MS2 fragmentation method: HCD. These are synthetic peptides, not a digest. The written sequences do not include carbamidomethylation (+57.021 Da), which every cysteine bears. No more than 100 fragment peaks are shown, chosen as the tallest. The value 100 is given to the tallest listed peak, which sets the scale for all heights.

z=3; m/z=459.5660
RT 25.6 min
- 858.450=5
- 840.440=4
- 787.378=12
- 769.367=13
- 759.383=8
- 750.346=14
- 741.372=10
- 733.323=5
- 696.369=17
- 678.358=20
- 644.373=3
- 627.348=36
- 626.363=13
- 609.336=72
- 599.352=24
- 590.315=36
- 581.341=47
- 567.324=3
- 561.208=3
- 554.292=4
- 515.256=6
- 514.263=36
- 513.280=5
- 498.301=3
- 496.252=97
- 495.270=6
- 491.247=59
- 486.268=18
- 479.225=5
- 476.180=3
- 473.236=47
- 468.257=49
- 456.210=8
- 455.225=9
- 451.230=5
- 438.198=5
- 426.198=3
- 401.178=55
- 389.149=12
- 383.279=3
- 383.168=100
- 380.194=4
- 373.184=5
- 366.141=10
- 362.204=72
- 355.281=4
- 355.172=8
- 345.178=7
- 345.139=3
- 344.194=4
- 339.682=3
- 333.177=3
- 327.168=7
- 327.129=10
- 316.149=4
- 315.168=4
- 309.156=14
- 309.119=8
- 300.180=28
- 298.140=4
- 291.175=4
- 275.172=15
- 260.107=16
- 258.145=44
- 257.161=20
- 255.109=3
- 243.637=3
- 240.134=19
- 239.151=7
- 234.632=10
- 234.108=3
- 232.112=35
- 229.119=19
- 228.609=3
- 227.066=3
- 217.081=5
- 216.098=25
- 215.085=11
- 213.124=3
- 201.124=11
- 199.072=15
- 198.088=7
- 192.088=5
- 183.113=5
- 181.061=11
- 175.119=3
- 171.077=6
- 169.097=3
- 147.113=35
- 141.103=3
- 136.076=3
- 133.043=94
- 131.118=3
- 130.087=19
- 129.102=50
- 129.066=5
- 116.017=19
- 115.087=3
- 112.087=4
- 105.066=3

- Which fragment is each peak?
  y1 at 147.113, y2 at 275.172, y3 at 362.204, y4 at 491.247, y5 at 590.315, y6 at 750.346, b3 at 401.178, b4 at 514.263, b5 at 627.348, b6 at 787.378, y1-H2O at 129.102, y1-NH3 at 130.087, y2-H2O at 257.161, y2-NH3 at 258.145, y3-H2O at 344.194, y3-NH3 at 345.178, y4-H2O at 473.236, y6-NH3 at 733.323, b2-H2O at 227.066, b3-H2O at 383.168, b3-H2O^2 at 192.088, b4-H2O at 496.252, b5-H2O at 609.336, b6-H2O at 769.367, a2 at 217.081, a3 at 373.184, a4 at 486.268, a5 at 599.352, a6 at 759.383, int SQ-H2O at 198.088, int VE-CO at 201.124, int SQ at 216.098, int VE at 229.119, int CV-CO at 232.112, int CV at 260.107, int VES-H2O at 298.140, int VES at 316.149, int ESQ-H2O at 327.129, int ESQ at 345.139, int RLL at 383.279, int CVE at 389.149, int CVES at 476.180, int DRLL at 498.301, imm R-NH3 at 112.087, imm C(cam) at 133.043

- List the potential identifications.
  1) EDRLLCVESQK (confidence 99%)

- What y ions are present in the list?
  y1, y2, y3, y4, y5 and y6.

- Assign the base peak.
  m/z: 383.168 | Ion: b3-H2O | Description: the first 3 residues (EDR), charge 1+ after loss of water

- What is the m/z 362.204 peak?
  The ion observed at m/z 362.204 is y3. It represents the last 3 residues (SQK), charge 1+.